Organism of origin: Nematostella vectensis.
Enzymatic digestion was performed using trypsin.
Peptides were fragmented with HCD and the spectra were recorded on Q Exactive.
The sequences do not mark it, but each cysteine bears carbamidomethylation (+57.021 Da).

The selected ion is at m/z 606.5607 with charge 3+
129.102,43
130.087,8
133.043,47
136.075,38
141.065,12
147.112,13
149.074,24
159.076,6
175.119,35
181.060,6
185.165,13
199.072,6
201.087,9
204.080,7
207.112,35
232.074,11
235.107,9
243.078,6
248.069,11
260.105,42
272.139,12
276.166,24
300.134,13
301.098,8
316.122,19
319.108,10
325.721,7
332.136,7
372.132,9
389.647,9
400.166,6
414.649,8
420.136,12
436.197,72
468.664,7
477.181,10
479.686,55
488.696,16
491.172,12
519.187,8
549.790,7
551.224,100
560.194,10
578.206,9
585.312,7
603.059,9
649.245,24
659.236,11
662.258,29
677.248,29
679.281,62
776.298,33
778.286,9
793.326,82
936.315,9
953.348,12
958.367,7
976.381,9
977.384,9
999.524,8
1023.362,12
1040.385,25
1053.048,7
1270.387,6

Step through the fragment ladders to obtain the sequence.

The precursor ion (m/z 606.5607, charge 3+) has a neutral mass of 1816.660 Da.

For the y series, read from the C-terminus and start from water plus a proton (19.018):
y1 175.119: +156.101 = R
y2 276.166: +101.047 = T
y3 436.197: +160.031 = C(+57.02)
y4 551.224: +115.027 = D
y5 679.281: +128.057 = Q
y6 793.326: +114.045 = N
y7 953.348: +160.022 = C(+57.02)
y8 1040.385: +87.037 = S
What remains between the final y ion and the whole peptide (MH+)? 777.28 = an open gap

b series, read from the N-terminus, beginning at a proton (1.007):
b2 260.105: +259.098 = a gap that fits C(+57.02) + V, or M + Q (order open)
b3 420.136: +160.031 = C(+57.02)
b4 491.172: +71.036 = A
b5 578.206: +87.034 = S
b6 649.245: +71.039 = A
b7 778.286: +129.041 = E

Together the steps give [259.098 Da]CASAESCNQDCTR, with each open stretch written as its mass.

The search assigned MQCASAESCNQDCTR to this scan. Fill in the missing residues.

MQ accounts for the 259.098 gap (calc. 259.099).
Peptide mass: 1816.660 Da (calculated).

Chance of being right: 99%
Annotated peaks: y1 = 175.119 | y2 = 276.166 | y3 = 436.197 | y4 = 551.224 | y5 = 679.281 | y6 = 793.326 | y7 = 953.348 | y7^2 = 477.181 | y8 = 1040.385 | b2 = 260.105 | b3 = 420.136 | b4 = 491.172 | b5 = 578.206 | b6 = 649.245 | b7 = 778.286 | y5-NH3 = 662.258 | y6-NH3 = 776.298 | y7-NH3^2 = 468.664 | y8-NH3 = 1023.362 | b2-NH3 = 243.078 | b5-H2O = 560.194 | internal AS-H2O = 141.065 | internal AS = 159.076 | internal AE = 201.087 | internal CA-CO = 204.080 | internal CA = 232.074 | internal SC = 248.069 | internal CAS-H2O = 301.098 | internal CAS = 319.108 | imm. C(cam) = 133.043